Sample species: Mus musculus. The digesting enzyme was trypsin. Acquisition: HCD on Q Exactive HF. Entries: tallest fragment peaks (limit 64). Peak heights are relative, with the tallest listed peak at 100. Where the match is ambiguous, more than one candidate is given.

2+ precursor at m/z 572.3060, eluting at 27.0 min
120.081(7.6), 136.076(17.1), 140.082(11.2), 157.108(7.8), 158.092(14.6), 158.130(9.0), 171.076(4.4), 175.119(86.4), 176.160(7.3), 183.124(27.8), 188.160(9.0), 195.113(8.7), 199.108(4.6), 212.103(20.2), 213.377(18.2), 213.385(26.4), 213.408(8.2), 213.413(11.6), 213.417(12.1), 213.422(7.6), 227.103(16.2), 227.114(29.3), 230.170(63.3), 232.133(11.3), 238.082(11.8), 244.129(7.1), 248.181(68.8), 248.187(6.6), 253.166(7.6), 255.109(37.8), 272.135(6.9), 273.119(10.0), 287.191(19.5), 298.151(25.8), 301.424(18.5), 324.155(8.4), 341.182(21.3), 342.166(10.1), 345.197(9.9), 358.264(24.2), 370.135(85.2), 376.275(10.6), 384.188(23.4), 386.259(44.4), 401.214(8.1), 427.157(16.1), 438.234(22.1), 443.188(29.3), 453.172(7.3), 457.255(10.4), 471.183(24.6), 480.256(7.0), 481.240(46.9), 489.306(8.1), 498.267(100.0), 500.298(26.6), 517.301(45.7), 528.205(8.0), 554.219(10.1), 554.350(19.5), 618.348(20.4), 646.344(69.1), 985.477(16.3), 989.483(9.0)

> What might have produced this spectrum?
[+229.1629]-GVMEPPER
Assignment confidence: 99%

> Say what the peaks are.
175.12 = y1 | 401.21 = y3 | 498.27 = y4 | 287.19 = b1 | 386.26 = b2 | 517.30 = b3 | 646.34 = b4 | 157.11 = y1-H2O | 158.09 = y1-NH3 | 384.19 = y3-NH3 | 480.26 = y4-H2O | 481.24 = y4-NH3 | 358.26 = a2 | 489.31 = a3 | 618.35 = a4 | 324.16 = internal EPP | 230.17 = whole tag

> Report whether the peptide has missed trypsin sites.
No missed cleavages.

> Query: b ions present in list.
b1, b2, b3 and b4.